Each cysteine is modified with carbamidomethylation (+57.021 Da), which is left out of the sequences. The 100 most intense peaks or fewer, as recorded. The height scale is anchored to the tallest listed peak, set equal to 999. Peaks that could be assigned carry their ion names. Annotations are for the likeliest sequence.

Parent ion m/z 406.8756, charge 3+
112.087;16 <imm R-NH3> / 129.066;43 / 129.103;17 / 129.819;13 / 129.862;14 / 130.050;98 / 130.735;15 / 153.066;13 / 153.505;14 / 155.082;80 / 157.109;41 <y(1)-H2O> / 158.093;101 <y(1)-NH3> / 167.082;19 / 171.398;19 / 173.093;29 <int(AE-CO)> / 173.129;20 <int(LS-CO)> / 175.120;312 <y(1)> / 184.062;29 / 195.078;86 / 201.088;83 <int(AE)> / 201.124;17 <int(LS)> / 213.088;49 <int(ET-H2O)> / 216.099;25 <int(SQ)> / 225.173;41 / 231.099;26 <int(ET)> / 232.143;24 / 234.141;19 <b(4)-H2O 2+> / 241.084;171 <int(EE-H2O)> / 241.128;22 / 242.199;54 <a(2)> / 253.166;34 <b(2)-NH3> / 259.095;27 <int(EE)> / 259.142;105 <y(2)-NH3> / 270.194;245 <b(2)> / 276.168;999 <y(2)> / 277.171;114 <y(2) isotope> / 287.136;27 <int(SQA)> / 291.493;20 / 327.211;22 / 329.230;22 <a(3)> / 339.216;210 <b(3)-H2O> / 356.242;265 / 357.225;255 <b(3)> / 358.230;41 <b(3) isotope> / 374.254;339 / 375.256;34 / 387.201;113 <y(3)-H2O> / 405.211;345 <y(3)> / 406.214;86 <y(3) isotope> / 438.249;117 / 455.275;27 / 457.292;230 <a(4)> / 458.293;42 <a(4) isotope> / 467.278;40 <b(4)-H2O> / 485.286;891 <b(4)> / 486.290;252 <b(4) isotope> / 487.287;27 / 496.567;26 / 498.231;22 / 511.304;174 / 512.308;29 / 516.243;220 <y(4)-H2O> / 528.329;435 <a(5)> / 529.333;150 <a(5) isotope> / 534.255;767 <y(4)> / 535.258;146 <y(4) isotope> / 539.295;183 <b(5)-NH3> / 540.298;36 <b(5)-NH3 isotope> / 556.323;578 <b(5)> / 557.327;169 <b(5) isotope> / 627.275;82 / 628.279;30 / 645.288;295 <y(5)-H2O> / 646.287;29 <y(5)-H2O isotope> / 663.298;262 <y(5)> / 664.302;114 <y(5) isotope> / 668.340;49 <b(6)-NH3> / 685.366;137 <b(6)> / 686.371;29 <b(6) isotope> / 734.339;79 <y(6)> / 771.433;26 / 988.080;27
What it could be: {"RLSQAEEETR": 0.99}
Modifications: none
Formula: C48H83N17O20
Error: +4.0 ppm
Backbone bonds with an ion: 8 of 9
From protein: Protein HEXIM2 (HEXIM2, Q96MH2)
Residues: 223-232
Measured neutral mass: 1217.605 Da
Order not shown by the fragments: R1-L2

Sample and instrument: Derived from Homo sapiens. Digestion protease: trypsin. Fragmentation was carried out by HCD.